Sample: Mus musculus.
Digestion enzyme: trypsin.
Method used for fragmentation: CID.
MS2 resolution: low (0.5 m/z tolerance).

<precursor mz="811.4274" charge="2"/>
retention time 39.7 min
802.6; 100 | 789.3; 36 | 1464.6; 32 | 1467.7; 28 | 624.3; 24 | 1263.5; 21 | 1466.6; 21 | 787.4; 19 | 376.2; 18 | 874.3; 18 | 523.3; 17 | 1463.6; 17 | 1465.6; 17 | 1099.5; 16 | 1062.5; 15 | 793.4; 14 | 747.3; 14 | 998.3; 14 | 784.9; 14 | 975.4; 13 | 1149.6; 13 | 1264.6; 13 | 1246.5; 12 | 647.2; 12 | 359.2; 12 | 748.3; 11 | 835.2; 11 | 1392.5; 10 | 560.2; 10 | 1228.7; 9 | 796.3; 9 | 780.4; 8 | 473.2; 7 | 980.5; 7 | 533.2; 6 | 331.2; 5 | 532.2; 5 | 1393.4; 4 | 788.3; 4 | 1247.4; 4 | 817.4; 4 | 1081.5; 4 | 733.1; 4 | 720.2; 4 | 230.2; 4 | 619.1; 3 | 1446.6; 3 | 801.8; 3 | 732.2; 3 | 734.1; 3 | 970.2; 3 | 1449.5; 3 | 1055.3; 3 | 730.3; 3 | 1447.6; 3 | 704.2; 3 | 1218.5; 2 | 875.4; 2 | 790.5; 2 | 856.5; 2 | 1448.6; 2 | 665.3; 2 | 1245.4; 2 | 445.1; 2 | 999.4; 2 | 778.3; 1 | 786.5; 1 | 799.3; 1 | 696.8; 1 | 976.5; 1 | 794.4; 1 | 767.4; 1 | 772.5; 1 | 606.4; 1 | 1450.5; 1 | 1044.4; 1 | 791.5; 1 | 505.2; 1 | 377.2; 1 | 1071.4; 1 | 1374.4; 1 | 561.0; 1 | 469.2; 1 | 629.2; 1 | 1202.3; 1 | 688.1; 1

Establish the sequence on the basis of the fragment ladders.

From precursor m/z 811.4274 and charge 2+, the neutral mass comes to 1620.840 Da.

y ladder, starting at 19.018 for water plus a proton, read from the C-terminus:
y1 376.2: +357.2 = K(+229.16)
y2 523.3: +147.1 = F
y3 624.3: +101.0 = T
y4 787.4: +163.1 = Y
y5 874.3: +86.9 = S
y6 975.4: +101.1 = T
y7 1062.5: +87.1 = S
y8 1149.6: +87.1 = S
y9 1263.5: +113.9 = N
Interval from the last y ion to the full peptide (MH+): 358.3 = E with the terminal +229.16

Take a proton (1.007) as the start and read the b series from the N-terminus:
b1 359.2: +358.2 = E with the terminal +229.16
b2 473.2: +114.0 = N
b3 560.2: +87.0 = S
b4 647.2: +87.0 = S
b6 835.2: +188.0 = possibly G + M, or S + T
b7 998.3: +163.1 = Y
b8 1099.5: +101.2 = T
b9 1246.5: +147.0 = F
From the end of the b ladder to the whole peptide (MH+, less water): 357.3 = K(+229.16)

The match is the peptide [+229.1629]-ENSSTSYTFK[+229.1629]. Its calculated mass is 1620.840 Da.

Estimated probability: 99%
Peak annotations: {"y1": 376.2, "y2": 523.3, "y3": 624.3, "y4": 787.4, "y5": 874.3, "y6": 975.4, "y7": 1062.5, "y8": 1149.6, "y9": 1263.5, "b1": 359.2, "b2": 473.2, "b3": 560.2, "b4": 647.2, "b6": 835.2, "b7": 998.3, "b8": 1099.5, "b9": 1246.5, "b5-H2O": 730.3, "b6-H2O": 817.4, "b7-H2O": 980.5, "b8-H2O": 1081.5, "b9-H2O": 1228.7, "a1": 331.2, "a3": 532.2, "a4": 619.1, "a9": 1218.5, "precursor-H2O(2+)": 802.6, "y1 M+1": 377.2, "b3 M+1": 561.0, "y4 M+1": 788.3, "y5 M+1": 875.4, "y6 M+1": 976.5, "b7 M+1": 999.4, "b9 M+1": 1247.4, "y9 M+1": 1264.6}